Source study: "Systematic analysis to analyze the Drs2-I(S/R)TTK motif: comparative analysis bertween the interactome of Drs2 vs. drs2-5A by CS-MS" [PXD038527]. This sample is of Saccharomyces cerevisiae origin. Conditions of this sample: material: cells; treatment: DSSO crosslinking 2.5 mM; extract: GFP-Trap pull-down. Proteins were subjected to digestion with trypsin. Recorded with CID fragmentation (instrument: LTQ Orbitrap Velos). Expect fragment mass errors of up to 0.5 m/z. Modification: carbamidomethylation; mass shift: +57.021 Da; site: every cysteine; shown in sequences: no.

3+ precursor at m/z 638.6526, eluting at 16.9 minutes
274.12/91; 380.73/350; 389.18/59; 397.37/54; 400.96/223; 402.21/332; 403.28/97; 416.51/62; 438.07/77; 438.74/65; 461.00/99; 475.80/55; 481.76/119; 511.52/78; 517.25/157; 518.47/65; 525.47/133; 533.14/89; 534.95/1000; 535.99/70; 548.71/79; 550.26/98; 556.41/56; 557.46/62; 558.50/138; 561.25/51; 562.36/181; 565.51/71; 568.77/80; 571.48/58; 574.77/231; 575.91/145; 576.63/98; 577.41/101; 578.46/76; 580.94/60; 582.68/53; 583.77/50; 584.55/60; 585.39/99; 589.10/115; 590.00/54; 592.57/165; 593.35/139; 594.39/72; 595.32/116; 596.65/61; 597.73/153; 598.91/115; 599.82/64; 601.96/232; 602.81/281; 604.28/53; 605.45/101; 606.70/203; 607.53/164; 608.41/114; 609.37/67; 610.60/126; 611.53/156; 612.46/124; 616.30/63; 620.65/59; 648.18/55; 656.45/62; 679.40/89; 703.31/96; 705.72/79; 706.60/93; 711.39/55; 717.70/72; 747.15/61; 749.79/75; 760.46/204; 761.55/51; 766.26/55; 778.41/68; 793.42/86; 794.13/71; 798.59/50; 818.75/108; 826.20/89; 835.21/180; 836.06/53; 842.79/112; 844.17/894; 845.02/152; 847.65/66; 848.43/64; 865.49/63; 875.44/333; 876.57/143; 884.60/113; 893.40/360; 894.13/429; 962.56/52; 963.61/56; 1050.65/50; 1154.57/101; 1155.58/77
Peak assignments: y3 +VRK at 402.21 | y4 +D at 517.25 | y5 +V at 616.30 | y6 +S at 703.31 | y7 +G at 760.46 | y7²⁺ at 380.73 | y8 +N[Deamidated] at 875.44 | y9 +S at 962.56 | y9²⁺ at 481.76 | y10²⁺ +S at 525.47 | y14²⁺ at 706.60 | y15²⁺ +S at 749.79 | y16²⁺ +S at 793.42 | y17²⁺ +T at 844.17 | y18²⁺ +V at 893.40 | b6 at 604.28 | b8 +SS at 778.41 | b9 +S at 865.49 | b12 +SSN[Deamidated] at 1154.57 | b13²⁺ +G at 606.70 | b18²⁺ or y18-H2O²⁺ at 884.60 | y3 M+1 at 403.28 | y7 M+1 at 761.55 | y8 M+1 at 876.57 | b12 M+1 at 1155.58
Candidates, best first:
* KVTSSTSSSSSN[Deamidated]GSVDVRK (prob. 99%)
Theoretical neutral mass: 1912.9338 Da; Bond coverage: 15 of 18; Protein match: Carboxypeptidase Y-deficient protein 8 (PEP8, P40335); Position in protein: 93-111; Observed mass: 1912.936 Da